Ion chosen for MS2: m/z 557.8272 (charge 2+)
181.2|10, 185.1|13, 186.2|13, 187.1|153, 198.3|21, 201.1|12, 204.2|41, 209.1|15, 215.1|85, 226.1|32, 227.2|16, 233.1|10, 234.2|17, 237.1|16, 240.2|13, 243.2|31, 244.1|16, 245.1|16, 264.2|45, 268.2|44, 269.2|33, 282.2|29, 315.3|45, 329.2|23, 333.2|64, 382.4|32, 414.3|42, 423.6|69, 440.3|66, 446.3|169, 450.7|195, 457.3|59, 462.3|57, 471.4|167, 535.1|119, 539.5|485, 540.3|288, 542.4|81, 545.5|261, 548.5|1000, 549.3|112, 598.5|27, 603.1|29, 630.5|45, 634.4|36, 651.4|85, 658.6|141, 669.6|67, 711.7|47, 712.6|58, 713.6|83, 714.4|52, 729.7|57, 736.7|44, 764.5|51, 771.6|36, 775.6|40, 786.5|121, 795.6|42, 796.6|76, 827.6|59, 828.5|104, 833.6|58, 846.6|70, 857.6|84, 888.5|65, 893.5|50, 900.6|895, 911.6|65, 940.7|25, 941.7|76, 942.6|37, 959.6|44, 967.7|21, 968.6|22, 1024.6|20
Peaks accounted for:
| m/z | ion |
|---|---|
| 204.2 | y2 |
| 333.2 | y3 |
| 446.3 | y4 |
| 545.5 | y5 |
| 658.6 | y6 |
| 786.5 | y7 |
| 900.6 | y8 |
| 450.7 | y8^2 |
| 215.1 | b2 |
| 329.2 | b3 |
| 457.3 | b4 |
| 669.6 | b6 |
| 911.6 | b8 |
| 968.6 | b9 |
| 315.3 | y3-18 |
| 440.3 | b4-17 |
| 651.4 | b6-18 |
| 764.5 | b7-18 |
| 893.5 | b8-18 |
| 542.4 | a5 |
| 187.1 | a2 or y2-17 |
| 548.5 | p-18^2 |
Assignment: TINQLVLEGK
Certainty: firm, 99%
Lower-ranked matches: -
Precursor error: +0.4 ppm | Share of listed intensity explained: 55% | Bonds covered: 8 of 9 | Protein's organism: Staphylococcus aureus | Stretches of unproven order: T1-I2

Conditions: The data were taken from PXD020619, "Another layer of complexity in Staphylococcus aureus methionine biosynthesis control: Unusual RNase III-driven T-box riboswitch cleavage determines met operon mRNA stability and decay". The sample originates from Staphylococcus aureus subsp. aureus str. Newman. Sample conditions: strain: Newman; material: cells; medium: chemically defined medium without methionine; treatment: methionine addition after methionine deprivation; dose: 10 mM methionine. The peptides result from digestion with trypsin. The fragment scans are low resolution (about ±0.5 m/z).